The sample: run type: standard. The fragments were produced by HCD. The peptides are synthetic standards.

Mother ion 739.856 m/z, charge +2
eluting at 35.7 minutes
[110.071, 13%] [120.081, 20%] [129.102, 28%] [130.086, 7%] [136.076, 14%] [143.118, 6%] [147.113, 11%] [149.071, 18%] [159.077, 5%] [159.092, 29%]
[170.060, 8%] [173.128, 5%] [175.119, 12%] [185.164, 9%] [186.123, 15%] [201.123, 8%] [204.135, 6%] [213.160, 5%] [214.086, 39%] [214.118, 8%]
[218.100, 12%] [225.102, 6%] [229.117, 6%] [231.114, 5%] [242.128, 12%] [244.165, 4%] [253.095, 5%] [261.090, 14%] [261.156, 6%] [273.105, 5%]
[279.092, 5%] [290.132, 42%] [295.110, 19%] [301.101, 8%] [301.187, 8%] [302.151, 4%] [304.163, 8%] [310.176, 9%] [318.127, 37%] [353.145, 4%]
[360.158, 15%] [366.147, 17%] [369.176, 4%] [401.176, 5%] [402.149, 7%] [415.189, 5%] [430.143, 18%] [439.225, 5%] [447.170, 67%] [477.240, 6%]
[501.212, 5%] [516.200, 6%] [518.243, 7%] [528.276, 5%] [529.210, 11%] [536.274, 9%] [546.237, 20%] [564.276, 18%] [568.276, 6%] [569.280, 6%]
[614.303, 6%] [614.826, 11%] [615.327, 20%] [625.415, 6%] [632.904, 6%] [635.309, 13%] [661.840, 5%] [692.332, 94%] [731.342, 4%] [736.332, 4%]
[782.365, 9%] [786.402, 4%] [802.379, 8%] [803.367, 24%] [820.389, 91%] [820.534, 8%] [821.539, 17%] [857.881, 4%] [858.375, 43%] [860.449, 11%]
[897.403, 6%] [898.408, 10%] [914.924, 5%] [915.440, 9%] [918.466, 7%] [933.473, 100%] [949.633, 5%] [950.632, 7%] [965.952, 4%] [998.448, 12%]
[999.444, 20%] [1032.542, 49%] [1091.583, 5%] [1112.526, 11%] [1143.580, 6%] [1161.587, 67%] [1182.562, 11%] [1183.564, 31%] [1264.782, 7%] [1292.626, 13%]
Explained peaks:
175.119 y1+ +R
477.240 y5+
564.276 y6+ +S
635.309 y7+ +A
692.332 y8+ +G
820.389 y9+ +Q
933.473 y10+ +I
1032.542 y11+ +V
1161.587 y12+ +E
1292.626 y13+ +M
318.127 b2+ +WM
447.170 b3+ +E
546.237 b4+ +V
915.440 b8+
802.379 y9-H2O+
803.367 y9-NH3+
1143.580 y12-H2O+
898.408 b8-NH3+
290.132 a2+
518.243 a4+
731.342 parent-NH3++
159.077 int(AS)
185.164 int(VI-CO)
201.123 int(EV-CO)
213.160 int(VI)
229.117 int(EV)
261.090 int(ME)
360.158 int(MEV)
159.092 Imm-W
Ranking:
  WMEVIQGASSSAGR: confident, 99%
Modifications: none | Elemental formula: C62H99N19O21S | Theoretical neutral mass: 1477.6984 Da | Explained intensity: 53% | Backbone bonds with an ion: 10 of 13 | Measured neutral mass: 1477.697 Da